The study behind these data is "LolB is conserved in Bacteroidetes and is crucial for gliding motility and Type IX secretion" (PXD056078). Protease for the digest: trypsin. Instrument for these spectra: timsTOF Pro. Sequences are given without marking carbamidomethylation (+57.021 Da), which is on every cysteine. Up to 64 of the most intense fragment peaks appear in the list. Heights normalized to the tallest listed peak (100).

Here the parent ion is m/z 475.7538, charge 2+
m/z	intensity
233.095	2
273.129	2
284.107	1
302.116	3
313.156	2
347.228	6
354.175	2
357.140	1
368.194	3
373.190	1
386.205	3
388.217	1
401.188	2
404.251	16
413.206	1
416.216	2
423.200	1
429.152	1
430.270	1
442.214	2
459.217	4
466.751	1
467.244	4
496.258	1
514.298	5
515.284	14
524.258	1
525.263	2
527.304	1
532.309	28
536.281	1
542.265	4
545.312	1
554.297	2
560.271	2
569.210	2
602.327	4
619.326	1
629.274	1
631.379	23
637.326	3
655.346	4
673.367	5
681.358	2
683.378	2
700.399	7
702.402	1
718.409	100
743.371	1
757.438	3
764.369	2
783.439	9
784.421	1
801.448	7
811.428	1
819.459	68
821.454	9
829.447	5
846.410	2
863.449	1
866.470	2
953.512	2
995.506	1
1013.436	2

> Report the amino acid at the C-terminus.
Lysine, symbol K.

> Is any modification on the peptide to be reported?
No reportable modification.

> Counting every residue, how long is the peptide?
9 residues in total.

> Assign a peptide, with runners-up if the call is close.
MTSVQGSIK
Match confidence: 99%
Could also be: none

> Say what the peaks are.
347.228 (y3); 404.251 (y4); 532.309 (y5); 631.379 (y6); 718.409 (y7); 819.459 (y8); 233.095 (b2); 514.298 (y5-18); 515.284 (y5-17); 700.399 (y7-18); 801.448 (y8-18); 302.116 (b3-18); 401.188 (b4-18); 466.751 (prec-18^2+); 467.244 (prec-17^2+); 386.205 (QGSI internal); 416.216 (TSVQ internal)

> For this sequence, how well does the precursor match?
By calculation the m/z is 475.7524, which means an error of +2.9 ppm.

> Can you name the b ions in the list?
b2.